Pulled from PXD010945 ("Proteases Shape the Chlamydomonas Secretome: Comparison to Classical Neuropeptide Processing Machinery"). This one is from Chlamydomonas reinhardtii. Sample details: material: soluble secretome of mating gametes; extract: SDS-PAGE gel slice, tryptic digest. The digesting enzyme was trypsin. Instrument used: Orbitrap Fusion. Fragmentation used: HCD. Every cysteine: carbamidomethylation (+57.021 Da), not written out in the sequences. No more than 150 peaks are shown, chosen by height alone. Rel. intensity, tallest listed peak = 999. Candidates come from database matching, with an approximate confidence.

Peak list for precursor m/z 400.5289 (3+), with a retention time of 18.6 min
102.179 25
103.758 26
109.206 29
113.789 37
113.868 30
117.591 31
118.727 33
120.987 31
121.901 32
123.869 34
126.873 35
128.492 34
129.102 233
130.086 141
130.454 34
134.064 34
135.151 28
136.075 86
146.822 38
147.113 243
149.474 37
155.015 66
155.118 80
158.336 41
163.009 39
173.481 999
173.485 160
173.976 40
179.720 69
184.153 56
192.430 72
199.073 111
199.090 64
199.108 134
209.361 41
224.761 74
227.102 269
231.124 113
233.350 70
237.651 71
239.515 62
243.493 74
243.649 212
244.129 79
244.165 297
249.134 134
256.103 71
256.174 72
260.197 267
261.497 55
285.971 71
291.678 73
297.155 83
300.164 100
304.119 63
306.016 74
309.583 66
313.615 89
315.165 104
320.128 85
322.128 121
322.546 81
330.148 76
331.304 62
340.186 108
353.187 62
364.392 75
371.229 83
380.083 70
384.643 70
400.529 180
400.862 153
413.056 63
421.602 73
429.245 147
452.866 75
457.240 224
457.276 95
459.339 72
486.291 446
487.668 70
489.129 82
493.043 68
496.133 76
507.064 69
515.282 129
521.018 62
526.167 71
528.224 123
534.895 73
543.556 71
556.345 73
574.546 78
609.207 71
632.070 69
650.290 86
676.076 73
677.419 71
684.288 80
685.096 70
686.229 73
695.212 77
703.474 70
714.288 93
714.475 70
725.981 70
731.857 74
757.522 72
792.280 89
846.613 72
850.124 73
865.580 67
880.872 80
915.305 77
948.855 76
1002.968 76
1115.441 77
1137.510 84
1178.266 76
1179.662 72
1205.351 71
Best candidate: KHM[+15.9949]DDAPELK (0.99)
PTMs: oxidation on M3; Error: -0.3 ppm; Share of listed intensity explained: 23%; Bond coverage: 5 of 9; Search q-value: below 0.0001; Organism: Chlamydomonas reinhardtii; Residues the ladder does not order: K1-D4, P7-E8
Fragment assignments: 129.102 -> y1-H2O, 130.086 -> y1-NH3, 147.113 -> y1, 243.649 -> y4 2+, 249.134 -> b2-NH3, 256.103 -> b4-NH3 2+, 260.197 -> y2, 313.615 -> b5-NH3 2+, 322.128 -> b5 2+, 371.229 -> y3-H2O, 400.529 -> prec 3+, 400.862 -> prec 3+ 13C, 486.291 -> y4, 528.224 -> b4, 650.290 -> b6-CH4SO, 714.288 -> b6